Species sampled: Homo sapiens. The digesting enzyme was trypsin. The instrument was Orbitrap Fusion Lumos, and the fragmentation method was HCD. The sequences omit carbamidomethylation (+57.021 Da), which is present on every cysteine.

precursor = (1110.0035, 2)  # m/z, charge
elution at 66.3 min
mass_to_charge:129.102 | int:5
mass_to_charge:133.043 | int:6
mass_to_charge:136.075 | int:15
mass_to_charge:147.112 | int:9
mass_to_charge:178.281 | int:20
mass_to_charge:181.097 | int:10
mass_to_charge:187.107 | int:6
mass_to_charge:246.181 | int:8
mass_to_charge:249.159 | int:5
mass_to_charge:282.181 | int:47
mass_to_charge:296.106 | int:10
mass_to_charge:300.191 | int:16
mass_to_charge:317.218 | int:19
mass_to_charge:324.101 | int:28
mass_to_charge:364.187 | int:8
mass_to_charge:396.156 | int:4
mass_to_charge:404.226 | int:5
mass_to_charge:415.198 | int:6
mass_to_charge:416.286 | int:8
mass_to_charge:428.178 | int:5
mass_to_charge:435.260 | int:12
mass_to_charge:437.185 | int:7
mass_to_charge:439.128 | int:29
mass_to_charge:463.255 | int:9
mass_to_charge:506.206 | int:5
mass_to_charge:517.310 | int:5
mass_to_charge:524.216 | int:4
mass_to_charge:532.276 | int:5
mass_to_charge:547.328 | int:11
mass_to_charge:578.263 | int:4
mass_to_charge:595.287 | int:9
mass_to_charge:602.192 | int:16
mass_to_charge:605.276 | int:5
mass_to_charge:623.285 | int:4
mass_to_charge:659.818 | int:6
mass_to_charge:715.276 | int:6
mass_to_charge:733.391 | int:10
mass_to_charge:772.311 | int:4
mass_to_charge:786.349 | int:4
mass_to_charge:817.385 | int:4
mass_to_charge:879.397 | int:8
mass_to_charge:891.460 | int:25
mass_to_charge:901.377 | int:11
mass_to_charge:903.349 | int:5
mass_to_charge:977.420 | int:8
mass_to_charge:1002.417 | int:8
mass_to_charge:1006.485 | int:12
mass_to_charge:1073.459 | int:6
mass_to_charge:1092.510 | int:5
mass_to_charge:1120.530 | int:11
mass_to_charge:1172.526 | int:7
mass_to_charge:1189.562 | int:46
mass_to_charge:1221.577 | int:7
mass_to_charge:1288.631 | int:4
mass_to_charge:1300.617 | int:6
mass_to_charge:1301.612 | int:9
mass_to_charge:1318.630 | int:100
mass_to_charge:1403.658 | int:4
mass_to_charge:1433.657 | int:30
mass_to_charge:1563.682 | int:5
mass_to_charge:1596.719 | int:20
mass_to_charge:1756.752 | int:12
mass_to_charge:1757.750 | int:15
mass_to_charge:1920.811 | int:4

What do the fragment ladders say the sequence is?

The precursor ion (m/z 1110.0035, charge 2+) has a neutral mass of 2217.992 Da.

The y series is read from the C-terminus and starts from water plus a proton (19.018):
y1 147.112: +128.094 = K
y2 246.181: +99.069 = V
y3 317.218: +71.037 = A
y4 416.286: +99.068 = V
y5 547.328: +131.042 = M
y? 733.391: +186.063 = tentatively W, or A + D, or E + G, order unknown
y? 891.460: +158.069 = tentatively A + S, or G + T, order unknown
y? 1006.485: +115.025 = D
y? 1120.530: +114.045 = N
y? 1221.577: +101.047 = T
y? 1318.630: +97.053 = P
y? 1433.657: +115.027 = D
y? 1596.719: +163.062 = Y
y? 1756.752: +160.033 = C(+57.02)
What remains between the final y ion and the whole peptide (MH+)? 462.25 = a gap (residues unknown)

b series (read from the N-terminus; start 1.007, a proton):
b2 187.107: +186.100 = tentatively S + V, order unknown
b3 300.191: +113.084 = L/I
b4 463.255: +163.064 = Y
b5 623.285: +160.030 = C(+57.02)
b6 786.349: +163.064 = Y
b7 901.377: +115.028 = D

So far the sequence reads {186.100}LYCYDPTND{158.069}{186.063}MVAVK, with masses in place of the unread parts. I and L are not distinguished.

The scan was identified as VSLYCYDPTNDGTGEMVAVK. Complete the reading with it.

VS accounts for the 186.100 gap (calc. 186.100).
GT accounts for the 158.069 gap (calc. 158.069).
GE accounts for the 186.063 gap (calc. 186.064).
Whole peptide: calculated 2217.992 Da, measured 2217.992.

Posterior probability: 99%
Fragment matches: 147.112 y(1) +K, 246.181 y(2) +V, 317.218 y(3) +A, 416.286 y(4) +V, 547.328 y(5) +M, 733.391 y(7) +GE, 891.460 y(9) +GT, 1006.485 y(10) +D, 1120.530 y(11) +N, 1221.577 y(12) +T, 1318.630 y(13) +P, 659.818 y(13)^2, 1433.657 y(14) +D, 1596.719 y(15) +Y, 1756.752 y(16) +C, 187.107 b(2) +VS, 300.191 b(3) +L, 463.255 b(4) +Y, 623.285 b(5) +C, 786.349 b(6) +Y, 901.377 b(7) +D, 129.102 y(1)-H2O, 1300.617 y(13)-H2O, 1301.612 y(13)-NH3, 282.181 b(3)-H2O, 605.276 b(5)-H2O, 435.260 a(4), 595.287 a(5), 296.106 int(YC-CO), 324.101 int(YC), 364.187 int(SLY), 428.178 int(DPTN), 437.185 int(LYC), 439.128 int(CYD), 524.216 int(SLYC), 602.192 int(YCYD), 133.043 imm C(cam), 136.075 imm Y, 1757.750 y(16) isotope